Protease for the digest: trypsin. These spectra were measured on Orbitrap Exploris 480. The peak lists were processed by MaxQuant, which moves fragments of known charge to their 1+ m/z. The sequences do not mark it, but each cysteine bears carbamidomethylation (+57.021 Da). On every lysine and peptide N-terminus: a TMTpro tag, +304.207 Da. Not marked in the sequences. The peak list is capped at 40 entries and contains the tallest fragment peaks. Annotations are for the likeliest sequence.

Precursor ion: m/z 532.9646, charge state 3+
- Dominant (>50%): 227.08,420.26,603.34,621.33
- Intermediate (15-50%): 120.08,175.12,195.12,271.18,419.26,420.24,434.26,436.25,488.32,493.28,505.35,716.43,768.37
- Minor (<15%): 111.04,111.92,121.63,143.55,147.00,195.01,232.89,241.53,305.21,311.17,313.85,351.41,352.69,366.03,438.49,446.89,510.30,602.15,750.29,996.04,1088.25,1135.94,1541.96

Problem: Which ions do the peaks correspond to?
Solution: 175.12 [y1], 271.18 [y2-NH3], 305.21 [intact tag], 436.25 [b1], 488.32 [y4], 493.28 [b2], 603.34 [y5], 621.33 [b3], 716.43 [y6], 768.37 [b4]

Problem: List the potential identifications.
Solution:
- MGQM(+15.99)LIDTVLR (confidence 99%)

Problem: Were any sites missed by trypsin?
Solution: There are none.

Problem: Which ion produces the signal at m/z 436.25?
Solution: m/z 436.25 is assigned as b1, that is, the first residue (M), charge 1+.